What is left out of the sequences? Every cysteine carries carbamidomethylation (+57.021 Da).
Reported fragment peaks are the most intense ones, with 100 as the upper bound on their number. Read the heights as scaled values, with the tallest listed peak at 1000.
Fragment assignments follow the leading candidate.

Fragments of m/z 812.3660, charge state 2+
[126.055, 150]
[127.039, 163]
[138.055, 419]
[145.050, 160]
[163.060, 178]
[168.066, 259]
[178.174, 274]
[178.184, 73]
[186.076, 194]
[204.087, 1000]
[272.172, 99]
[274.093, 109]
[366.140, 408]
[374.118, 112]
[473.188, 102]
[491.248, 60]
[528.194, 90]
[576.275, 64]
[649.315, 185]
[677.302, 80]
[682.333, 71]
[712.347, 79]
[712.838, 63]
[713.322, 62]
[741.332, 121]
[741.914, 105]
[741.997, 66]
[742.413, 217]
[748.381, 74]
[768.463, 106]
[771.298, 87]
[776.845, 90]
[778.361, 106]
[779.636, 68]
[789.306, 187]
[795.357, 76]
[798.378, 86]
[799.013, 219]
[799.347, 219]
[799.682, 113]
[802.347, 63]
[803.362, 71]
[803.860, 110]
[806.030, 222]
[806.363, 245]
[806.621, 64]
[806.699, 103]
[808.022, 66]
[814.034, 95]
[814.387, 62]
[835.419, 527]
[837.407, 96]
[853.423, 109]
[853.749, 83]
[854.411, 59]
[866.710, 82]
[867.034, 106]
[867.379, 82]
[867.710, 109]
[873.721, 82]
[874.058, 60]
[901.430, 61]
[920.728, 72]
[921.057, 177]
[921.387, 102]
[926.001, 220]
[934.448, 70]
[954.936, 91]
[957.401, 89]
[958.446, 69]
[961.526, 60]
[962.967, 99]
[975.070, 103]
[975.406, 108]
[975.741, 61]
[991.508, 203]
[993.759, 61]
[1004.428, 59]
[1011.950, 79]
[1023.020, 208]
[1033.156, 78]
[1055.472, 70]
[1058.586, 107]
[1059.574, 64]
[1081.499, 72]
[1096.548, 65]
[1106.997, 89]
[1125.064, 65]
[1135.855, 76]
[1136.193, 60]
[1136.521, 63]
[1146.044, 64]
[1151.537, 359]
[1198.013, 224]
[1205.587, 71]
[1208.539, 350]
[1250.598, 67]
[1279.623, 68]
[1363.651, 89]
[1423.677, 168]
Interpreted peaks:
491.248: y(4)
649.315: y(6)
748.381: y(7)
835.419: y(8)
991.508: y(10)
1151.537: y(11)
576.275: y(11)^2+
1250.598: y(12)
374.118: b(3)
473.188: b(4)
789.306: b(7)
975.406: b(9)
771.298: b(7)-H2O
957.401: b(9)-H2O
803.362: precursor-H2O^2+
803.860: precursor-NH3^2+
Proposed sequence: EDEVCGVSVGTSEQK [very strong, 99%]
Calculated mass: 1622.7094 Da | Precursor error: +5.0 ppm | Explained intensity: 18% | Cleavages seen: 7 of 14 | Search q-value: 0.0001 | From protein: Isoform 2 of Lymphocyte antigen 6G6e (Ly6g6e, Q8K1T6-2) | Taxon: Mus musculus | Neutral mass: 1622.717 Da | Order not fixed by the main ion series: E1-E3, G6-V7, G10-T11, S12-K15

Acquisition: Sample details: organism: Mus musculus; material: brain; treatment: hexosaminidase. The peptides come from proteins digested with trypsin. Data were collected with HCD fragmentation on Orbitrap Fusion Lumos.